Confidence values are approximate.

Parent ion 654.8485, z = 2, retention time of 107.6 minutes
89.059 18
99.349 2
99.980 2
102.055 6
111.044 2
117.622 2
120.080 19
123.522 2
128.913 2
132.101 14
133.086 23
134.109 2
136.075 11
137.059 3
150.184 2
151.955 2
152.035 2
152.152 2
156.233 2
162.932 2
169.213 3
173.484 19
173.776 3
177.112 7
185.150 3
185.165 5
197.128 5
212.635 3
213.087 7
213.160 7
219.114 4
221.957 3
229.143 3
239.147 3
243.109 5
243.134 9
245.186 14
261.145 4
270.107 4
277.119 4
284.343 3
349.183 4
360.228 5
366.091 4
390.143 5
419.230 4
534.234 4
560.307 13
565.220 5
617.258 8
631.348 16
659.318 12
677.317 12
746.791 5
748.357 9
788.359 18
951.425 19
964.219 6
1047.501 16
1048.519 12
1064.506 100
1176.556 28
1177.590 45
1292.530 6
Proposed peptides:
1) NQM(ox)VGIEYILL (confidence 99%)
Calculated mass: 1307.6795 Da
Precursor error: +2.2 ppm
Share of listed intensity explained: 43%
Cleavages seen: 7 of 10
Protein's organism: Homo sapiens
Peak labels:
102.055	imm E
132.101	y1
136.075	imm Y
243.109	b2
243.134	int(IE)
245.186	y2
390.143	b3
659.318	b6
788.359	b7
951.425	b8
1064.506	b9
1177.590	b10
Another precursor seems to contribute: VLFAEAGPDFEL [z=2] - b2 213.160, y2 261.145, b3 360.228, b5 560.307, b6 631.348, y6 677.317, b11 1176.556

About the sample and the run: Taxonomy: Homo sapiens. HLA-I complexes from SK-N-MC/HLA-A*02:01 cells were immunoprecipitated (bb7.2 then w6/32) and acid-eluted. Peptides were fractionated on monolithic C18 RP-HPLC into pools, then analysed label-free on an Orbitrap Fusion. Conditions of this sample: run type: fraction series; strain: SK-N-MC expressing HLA-A*02:01; material: cells; health: Ewing sarcoma; treatment: untreated; extract: HLA class I peptides (bb7.2 immunoprecipitation); fraction: 8. No protease step here; the peptides were measured undigested. Instrument: Orbitrap Fusion.